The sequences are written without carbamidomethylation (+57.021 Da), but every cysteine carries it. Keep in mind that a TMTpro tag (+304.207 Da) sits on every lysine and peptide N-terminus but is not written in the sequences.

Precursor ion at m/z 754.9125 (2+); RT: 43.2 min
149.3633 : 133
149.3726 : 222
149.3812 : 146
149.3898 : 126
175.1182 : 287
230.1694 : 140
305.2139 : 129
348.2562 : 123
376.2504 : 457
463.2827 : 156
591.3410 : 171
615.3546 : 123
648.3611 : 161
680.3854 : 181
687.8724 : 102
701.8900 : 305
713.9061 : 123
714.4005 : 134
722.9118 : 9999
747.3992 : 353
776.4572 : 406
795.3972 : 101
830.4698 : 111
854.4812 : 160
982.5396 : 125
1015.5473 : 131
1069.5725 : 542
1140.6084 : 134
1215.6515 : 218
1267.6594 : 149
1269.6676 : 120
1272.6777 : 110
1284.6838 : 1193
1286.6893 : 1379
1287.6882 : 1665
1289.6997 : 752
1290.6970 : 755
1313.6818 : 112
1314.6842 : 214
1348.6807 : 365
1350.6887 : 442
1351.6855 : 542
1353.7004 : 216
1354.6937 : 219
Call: ASQGM[Oxidation]VGQLAAR [90%]
Monoisotopic mass: 1507.8102 Da | Bond coverage: 7 of 11 | Protein: RuvB-like 2 (RUVBL2, Q9Y230) | Location: 42-53 | Protein's organism: Homo sapiens | Order not fixed by the main ion series: G7-A11
Matched peaks:
| m/z | ion |
|---|---|
| 175.1182 | y1 |
| 615.3546 | y6 |
| 376.2504 | b1 |
| 463.2827 | b2 |
| 591.3410 | b3 |
| 648.3611 | b4 |
| 795.3972 | b5 |
| 854.4812 | y9-CH4SO |
| 982.5396 | y10-CH4SO |
| 1069.5725 | y11-CH4SO |
| 830.4698 | b6-CH4SO |
| 1015.5473 | b8-CH4SO |
| 348.2562 | a1 |
| 722.9118 | precursor-CH4SO²⁺ |
| 305.2139 | cleaved tag |

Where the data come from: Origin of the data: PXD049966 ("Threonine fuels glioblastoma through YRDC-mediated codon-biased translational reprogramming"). This sample is of Homo sapiens origin. Experimental condition: strain: GSC456; material: glioblastoma stem cells; health: glioblastoma; fraction: 04. The proteins were cleaved with trypsin. MS2 spectra: HCD, acquired on Orbitrap Fusion Lumos.